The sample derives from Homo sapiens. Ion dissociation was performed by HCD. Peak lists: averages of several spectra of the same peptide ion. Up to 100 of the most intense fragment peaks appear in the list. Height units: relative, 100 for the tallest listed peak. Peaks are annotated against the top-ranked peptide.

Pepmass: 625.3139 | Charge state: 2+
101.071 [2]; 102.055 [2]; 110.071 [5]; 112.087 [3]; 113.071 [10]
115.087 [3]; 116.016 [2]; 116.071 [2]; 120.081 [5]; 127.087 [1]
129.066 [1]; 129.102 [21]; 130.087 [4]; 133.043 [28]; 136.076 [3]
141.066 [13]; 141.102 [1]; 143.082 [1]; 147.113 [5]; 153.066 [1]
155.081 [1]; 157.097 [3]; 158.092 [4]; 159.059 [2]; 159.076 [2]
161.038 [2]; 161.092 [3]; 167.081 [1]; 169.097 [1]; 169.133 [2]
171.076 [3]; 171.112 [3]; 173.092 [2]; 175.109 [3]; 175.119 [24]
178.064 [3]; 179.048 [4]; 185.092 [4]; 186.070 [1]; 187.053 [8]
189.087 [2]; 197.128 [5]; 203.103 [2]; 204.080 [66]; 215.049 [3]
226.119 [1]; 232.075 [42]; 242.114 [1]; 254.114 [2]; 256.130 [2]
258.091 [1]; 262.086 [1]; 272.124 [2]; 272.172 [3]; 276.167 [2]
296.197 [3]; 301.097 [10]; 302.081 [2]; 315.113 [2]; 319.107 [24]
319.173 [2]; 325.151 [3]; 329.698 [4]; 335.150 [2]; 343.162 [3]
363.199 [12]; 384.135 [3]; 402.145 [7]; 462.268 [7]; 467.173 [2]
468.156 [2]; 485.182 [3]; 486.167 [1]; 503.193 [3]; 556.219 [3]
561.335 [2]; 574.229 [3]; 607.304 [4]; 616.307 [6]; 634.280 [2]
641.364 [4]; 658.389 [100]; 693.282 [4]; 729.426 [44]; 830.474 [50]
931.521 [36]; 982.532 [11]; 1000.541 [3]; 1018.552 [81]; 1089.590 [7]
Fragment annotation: 175.119 (y1); 276.167 (y2); 363.199 (y3); 462.268 (y4); 561.335 (y5); 658.389 (y6); 329.698 (y6++); 729.426 (y7); 830.474 (y8); 931.521 (y9); 1018.552 (y10); 1089.590 (y11); 232.075 (b2); 319.107 (b3); 158.092 (y1-NH3); 641.364 (y6-NH3); 1000.541 (y10-H2O); 301.097 (b3-H2O); 402.145 (b4-H2O); 503.193 (b5-H2O); 574.229 (b6-H2O); 133.043 (a1); 204.080 (a2); 616.307 (precursor-H2O++); 141.066 (AS-H2O internal); 141.102 (AP-CO internal); 155.081 (TA-H2O internal); 159.076 (AS internal); 161.092 (ST-CO internal); 169.097 (AP internal); 169.133 (PV-CO internal); 171.076 (ST-H2O internal); 173.092 (TA internal); 175.109 (TT-CO internal); 185.092 (TT-H2O internal); 189.087 (ST internal); 197.128 (PV internal); 203.103 (TT internal); 296.197 (PVV internal); 112.087 (imm R-NH3)
Match: C[Carbamidomethyl]ASTTAPVVSTR
Chance of being right: 0.99
PTMs: carbamidomethylation on C1 | Molecular formula: C50H88N16O19S | Protein: Keratin, type II cuticular Hb6 (KRT86, O43790) | Protein's organism: Homo sapiens